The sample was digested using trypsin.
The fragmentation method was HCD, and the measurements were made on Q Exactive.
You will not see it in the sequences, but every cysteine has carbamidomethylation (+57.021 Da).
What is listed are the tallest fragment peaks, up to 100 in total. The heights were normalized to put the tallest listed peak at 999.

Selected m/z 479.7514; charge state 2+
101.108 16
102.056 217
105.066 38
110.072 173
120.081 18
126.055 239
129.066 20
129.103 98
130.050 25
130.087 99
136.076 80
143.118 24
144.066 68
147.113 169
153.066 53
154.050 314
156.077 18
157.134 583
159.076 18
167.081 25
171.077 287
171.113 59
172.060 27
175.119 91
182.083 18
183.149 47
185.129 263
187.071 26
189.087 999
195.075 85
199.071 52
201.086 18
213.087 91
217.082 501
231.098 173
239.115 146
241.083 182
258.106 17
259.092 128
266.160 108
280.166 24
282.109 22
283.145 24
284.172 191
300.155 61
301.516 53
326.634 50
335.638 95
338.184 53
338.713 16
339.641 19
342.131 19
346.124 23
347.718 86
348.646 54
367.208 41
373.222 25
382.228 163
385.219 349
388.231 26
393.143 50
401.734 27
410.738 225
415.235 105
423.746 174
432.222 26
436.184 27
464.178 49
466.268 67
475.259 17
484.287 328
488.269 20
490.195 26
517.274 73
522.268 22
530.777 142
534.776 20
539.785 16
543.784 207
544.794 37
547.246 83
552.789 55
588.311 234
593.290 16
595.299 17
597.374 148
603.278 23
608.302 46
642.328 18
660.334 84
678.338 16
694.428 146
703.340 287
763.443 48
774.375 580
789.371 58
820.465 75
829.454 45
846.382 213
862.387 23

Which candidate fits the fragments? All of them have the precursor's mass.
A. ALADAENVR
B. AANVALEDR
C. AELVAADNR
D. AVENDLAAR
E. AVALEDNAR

A, sequence ALADAENVR.

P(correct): 99%
Peak annotations:
mz,ion
175.119,y1+
388.231,y3+
517.274,y4+
588.311,y5+
703.340,y6+
774.375,y7+
185.129,b2+
157.134,a2+
102.056,imm. E